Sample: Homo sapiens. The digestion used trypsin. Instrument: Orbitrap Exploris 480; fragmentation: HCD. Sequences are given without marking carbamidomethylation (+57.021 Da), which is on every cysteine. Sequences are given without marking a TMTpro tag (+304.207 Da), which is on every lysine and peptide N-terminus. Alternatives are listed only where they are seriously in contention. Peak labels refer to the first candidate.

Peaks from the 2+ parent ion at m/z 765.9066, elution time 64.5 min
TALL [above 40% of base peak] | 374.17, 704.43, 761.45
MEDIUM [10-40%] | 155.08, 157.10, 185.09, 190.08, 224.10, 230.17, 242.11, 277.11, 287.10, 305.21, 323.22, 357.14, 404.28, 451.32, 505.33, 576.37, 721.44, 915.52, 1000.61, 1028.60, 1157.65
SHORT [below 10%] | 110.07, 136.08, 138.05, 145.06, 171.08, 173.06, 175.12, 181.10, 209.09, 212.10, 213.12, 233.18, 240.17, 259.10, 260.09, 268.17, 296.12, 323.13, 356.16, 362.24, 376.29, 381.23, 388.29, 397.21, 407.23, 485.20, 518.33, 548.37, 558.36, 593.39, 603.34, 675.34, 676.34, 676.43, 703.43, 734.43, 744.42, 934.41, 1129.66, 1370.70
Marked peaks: {"y2 +GN": 190.08, "y3 +S": 277.11, "y4 +P": 374.17, "b1 +V": 404.28, "b2 +T": 505.33, "b3 +A": 576.37, "b4 +Q": 704.43, "b5 +G": 761.45, "b7 +PG": 915.52, "b8 +L": 1028.60, "b9 +E": 1157.65, "y2-17": 173.06, "y3-18": 259.10, "y3-17": 260.09, "y4-18": 356.16, "y4-17": 357.14, "y5-18": 485.20, "b3-18": 558.36, "b5-17": 744.42, "a1": 376.29, "a3": 548.37, "a4": 676.43, "a8": 1000.61, "a9": 1129.66, "internal-SG": 145.06, "internal-GP": 155.08, "internal-PS-28": 157.10, "internal-PS": 185.09, "internal-GPG": 212.10, "internal-PSG-18": 224.10, "internal-PSG": 242.11, "internal-PGL": 268.17, "internal-PGLE": 397.21, "tag ion": 305.21}
Match: VTAQGPGLEPSGN
ID confidence: 99%
Theoretical neutral mass: 1529.8010 Da
Precursor error: -1.6 ppm
Intensity explained: 75%
Bond coverage: 10 of 12
From protein: Filamin-A (FLNA, P21333)
Organism: Homo sapiens
Neutral mass: 1529.799 Da
Termini: one end was not made by the enzyme